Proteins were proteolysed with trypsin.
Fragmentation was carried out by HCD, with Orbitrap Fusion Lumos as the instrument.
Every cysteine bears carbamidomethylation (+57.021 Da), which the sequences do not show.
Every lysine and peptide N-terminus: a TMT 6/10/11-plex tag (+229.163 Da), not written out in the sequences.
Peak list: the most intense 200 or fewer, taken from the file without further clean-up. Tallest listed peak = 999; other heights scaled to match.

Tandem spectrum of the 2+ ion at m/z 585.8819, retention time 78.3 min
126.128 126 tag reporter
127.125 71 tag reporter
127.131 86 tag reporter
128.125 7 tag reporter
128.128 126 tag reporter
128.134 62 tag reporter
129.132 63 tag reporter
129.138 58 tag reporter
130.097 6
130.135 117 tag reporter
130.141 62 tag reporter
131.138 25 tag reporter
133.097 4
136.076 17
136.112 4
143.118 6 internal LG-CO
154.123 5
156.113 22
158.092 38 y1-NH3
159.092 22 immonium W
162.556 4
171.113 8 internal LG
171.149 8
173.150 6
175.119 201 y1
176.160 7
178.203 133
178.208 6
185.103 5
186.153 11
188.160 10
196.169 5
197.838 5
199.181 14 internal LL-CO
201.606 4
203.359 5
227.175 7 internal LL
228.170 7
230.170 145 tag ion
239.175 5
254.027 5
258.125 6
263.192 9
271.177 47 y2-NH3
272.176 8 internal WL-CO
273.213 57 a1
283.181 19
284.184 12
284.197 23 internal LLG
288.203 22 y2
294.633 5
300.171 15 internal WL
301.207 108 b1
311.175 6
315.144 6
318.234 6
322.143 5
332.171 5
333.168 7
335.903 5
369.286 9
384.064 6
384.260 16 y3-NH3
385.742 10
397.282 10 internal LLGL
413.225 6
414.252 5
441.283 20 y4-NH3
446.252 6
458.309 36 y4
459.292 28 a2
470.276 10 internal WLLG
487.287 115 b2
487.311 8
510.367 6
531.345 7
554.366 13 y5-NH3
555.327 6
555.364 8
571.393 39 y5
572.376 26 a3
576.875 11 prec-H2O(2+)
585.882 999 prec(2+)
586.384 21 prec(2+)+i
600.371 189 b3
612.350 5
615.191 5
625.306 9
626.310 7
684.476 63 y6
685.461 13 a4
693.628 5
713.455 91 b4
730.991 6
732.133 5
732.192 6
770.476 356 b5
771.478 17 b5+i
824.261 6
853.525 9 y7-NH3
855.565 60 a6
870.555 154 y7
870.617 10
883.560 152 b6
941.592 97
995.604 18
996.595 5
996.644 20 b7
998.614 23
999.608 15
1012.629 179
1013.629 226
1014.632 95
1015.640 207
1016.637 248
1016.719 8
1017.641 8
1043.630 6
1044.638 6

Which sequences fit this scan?
- AWLLGLLR - very high, 99%

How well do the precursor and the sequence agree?
m/z (calc) = 585.8817; error = +0.4 ppm.

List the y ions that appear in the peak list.
y1, y2, y4, y5, y6 and y7.